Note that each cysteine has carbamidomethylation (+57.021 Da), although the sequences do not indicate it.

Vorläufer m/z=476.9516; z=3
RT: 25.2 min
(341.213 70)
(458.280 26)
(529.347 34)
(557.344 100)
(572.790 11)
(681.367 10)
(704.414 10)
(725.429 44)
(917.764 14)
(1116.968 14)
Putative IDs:
  RLTSVFGGAAKPPK: 0.90
Mods: none; Molecular formula: C65H109N19O17; Calculated monoisotopic mass: 1427.8249 Da; Bonds covered: 4 of 13; Protein match: Phosphoribulokinase, chloroplastic (At1g32060, P25697); Protein positions: 69-82; Taxon: Arabidopsis thaliana; Measured neutral mass: 1427.833 Da
Ion assignments: {"y3": 341.213, "b4": 458.280, "a5": 529.347, "b5": 557.344, "b6": 704.414, "y8": 725.429}

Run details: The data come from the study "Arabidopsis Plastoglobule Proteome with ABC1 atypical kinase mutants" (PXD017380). Organism(s): Arabidopsis thaliana. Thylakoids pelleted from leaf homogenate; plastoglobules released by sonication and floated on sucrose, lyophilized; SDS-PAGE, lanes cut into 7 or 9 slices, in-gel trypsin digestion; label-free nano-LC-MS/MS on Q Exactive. Sample conditions: strain: Col-0; time: 2.5 weeks growth; medium: soil, 16 hour photoperiod. The proteins had been digested by trypsin. Data acquired on Q Exactive.